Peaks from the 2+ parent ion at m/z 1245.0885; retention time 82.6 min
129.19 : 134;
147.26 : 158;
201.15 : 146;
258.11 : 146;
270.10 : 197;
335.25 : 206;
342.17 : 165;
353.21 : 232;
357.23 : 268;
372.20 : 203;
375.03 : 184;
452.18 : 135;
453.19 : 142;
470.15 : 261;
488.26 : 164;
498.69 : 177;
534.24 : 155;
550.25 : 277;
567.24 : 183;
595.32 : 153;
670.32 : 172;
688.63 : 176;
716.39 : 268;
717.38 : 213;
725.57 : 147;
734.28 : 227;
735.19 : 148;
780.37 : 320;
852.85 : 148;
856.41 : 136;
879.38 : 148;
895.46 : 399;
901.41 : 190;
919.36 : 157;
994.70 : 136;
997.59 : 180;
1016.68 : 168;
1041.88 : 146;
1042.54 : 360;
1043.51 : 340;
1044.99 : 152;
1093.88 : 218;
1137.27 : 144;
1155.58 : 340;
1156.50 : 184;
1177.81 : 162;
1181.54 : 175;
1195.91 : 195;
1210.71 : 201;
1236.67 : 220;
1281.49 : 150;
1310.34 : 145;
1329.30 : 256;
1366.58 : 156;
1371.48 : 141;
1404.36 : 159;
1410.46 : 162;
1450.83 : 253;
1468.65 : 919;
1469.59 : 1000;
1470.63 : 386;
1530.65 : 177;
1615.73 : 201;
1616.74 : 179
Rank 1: STVSLNGTNFPSELFDTESQSTK
Conf.: 0.99
Mods: none | Theoretical neutral mass: 2488.1605 Da | Error: +0.8 ppm | Share of listed intensity explained: 38% | Bonds covered: 10 of 22 | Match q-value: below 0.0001 | Precursor neutral mass: 2488.162 Da | Order not shown by the fragments: S1-L5, N6-N9, P11-E13, T17-E18, S19-Q20, S21-T22
Peak assignments: 129.19 -> y1-H2O, 147.26 -> y1, 270.10 -> b3-H2O, 335.25 -> y3, 357.23 -> b4-H2O, 488.26 -> b5, 550.25 -> y5, 780.37 -> y7, 856.41 -> b9-H2O, 895.46 -> y8, 1042.54 -> y9, 1155.58 -> y10, 1156.50 -> y10 iso1, 1468.65 -> y13, 1469.59 -> y13 iso1, 1615.73 -> y14, 1616.74 -> y14 iso1

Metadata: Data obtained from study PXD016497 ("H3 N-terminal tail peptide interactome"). Sampled organism(s): Xenopus laevis. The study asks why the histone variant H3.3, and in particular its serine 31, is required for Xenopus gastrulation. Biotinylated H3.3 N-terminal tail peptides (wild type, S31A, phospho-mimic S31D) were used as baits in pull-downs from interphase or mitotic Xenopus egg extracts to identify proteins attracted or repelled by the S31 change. Conditions of this sample: material: egg extract; extract: biotinylated H3.3 N-terminal tail peptide pull-down, streptavidin beads. Proteolysis: trypsin. Setup: Orbitrap Fusion, HCD. MS2 resolution: low (0.5 m/z tolerance).